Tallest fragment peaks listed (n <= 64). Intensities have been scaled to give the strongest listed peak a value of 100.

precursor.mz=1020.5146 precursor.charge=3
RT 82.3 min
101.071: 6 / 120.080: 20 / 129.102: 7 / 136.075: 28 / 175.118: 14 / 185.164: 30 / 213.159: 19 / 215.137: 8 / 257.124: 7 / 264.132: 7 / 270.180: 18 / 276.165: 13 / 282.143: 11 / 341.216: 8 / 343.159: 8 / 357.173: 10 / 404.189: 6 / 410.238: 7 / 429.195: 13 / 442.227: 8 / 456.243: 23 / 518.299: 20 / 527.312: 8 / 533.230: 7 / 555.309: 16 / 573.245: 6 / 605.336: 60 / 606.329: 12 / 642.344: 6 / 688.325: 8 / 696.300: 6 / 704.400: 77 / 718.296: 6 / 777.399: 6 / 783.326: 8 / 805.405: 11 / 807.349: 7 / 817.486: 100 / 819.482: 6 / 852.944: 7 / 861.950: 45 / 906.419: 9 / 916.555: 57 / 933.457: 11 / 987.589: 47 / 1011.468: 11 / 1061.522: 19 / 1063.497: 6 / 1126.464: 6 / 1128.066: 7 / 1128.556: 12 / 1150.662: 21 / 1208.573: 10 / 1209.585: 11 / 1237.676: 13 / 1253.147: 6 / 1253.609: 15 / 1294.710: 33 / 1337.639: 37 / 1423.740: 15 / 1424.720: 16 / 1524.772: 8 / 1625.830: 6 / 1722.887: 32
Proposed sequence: VLGADVSYGAQFEPTTEGSYAVIVSK(+114.04)TR (firm)
Monoisotopic mass: 3058.5247 Da
Precursor mass error: -0.9 ppm
Intensity explained: 82%
Cleavages seen: 25 of 27
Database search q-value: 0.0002
Fragment matches:
y(1)	175.12
y(2)	276.17
y(3)	518.30
y(4)	605.34
y(5)	704.40
y(6)	817.49
y(7)	916.56
y(8)	987.59
y(9)	1150.66
y(10)	1237.68
y(11)	1294.71
y(12)	1423.74
y(13)	1524.77
y(14)	1625.83
y(15)	1722.89
y(15)++	861.95
y(20)++	1128.07
y(21)++	1209.59
b(2)	213.16
b(3)	270.18
b(4)	341.22
b(5)	456.24
b(6)	555.31
b(7)	642.34
b(8)	805.41
b(10)	933.46
b(11)	1061.52
b(12)	1208.57
b(13)	1337.64
y(15)-H2O++	852.94
a(2)	185.16
a(6)	527.31
GAQ internal	257.12
GADV internal	343.16
LGAD internal	357.17
GAQF internal	404.19
EPTT internal	429.20
PTTEGS internal	573.25
immonium Q	101.07
immonium F	120.08
immonium Y	136.08

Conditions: The sample was obtained from Arabidopsis thaliana. Experimental condition: material: seedling; treatment: dexamethasone (DEX); dose: 10 uM; time: 6 h; medium: Murashige and Skoog medium; extract: ubiquitin remnant (K-ε-GG) peptide immunoprecipitation. Digestion: trypsin. The instrument was Q Exactive Plus, and the fragmentation method was HCD.